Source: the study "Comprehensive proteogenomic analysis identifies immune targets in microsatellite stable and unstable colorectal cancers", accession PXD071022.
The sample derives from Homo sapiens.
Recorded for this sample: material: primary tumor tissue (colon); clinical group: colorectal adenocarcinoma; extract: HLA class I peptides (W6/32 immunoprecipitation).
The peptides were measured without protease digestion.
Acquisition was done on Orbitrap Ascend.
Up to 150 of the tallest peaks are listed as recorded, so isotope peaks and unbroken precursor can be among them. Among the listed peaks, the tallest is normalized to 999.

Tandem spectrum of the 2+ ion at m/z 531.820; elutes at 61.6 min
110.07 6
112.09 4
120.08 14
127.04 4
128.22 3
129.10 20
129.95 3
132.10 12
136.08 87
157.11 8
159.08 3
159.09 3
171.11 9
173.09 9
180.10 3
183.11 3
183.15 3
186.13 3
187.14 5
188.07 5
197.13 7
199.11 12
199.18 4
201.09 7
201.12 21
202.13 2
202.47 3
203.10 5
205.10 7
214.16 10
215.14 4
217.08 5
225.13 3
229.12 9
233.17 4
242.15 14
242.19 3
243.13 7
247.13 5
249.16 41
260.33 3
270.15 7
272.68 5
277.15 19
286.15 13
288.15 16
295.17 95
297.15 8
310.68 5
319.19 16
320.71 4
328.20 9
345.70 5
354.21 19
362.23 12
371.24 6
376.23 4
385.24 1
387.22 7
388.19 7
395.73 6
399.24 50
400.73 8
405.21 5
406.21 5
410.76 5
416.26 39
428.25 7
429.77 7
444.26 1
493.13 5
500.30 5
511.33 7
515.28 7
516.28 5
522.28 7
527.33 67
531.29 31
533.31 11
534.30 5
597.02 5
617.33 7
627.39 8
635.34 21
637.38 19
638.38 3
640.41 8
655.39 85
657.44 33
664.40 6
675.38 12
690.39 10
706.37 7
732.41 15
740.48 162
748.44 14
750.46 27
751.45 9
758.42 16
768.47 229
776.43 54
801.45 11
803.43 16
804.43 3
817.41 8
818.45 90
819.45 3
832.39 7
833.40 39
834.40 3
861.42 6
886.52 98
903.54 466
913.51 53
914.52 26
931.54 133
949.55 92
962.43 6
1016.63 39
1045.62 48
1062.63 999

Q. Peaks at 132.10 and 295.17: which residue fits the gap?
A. The gap is 163.07, which matches tyrosine (Y), residue mass 163.06.

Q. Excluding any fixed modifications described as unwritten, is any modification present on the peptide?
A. No, nothing to report.

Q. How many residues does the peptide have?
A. The peptide is 8 residues long.

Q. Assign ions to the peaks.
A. 132.10 y1, 295.17 y2, 664.40 y5, 286.15 b2, 399.24 b3, 527.33 b4, 655.39 b5, 328.20 b5++, 768.47 b6, 931.54 b7, 277.15 y2-H2O, 637.38 b5-H2O, 319.19 b5-H2O++, 750.46 b6-H2O, 751.45 b6-NH3, 376.23 b6-NH3++, 371.24 a3, 627.39 a5, 740.48 a6, 903.54 a7, 1062.63 prec, 405.21 int(QLY), 533.31 int(KQLY), 112.09 imm. R-NH3, 136.08 imm. Y

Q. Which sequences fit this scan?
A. RELKQLYL (99%)

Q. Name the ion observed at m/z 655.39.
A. Assignment for m/z 655.39: b5, i.e. the first 5 residues (RELKQ), charge 1+.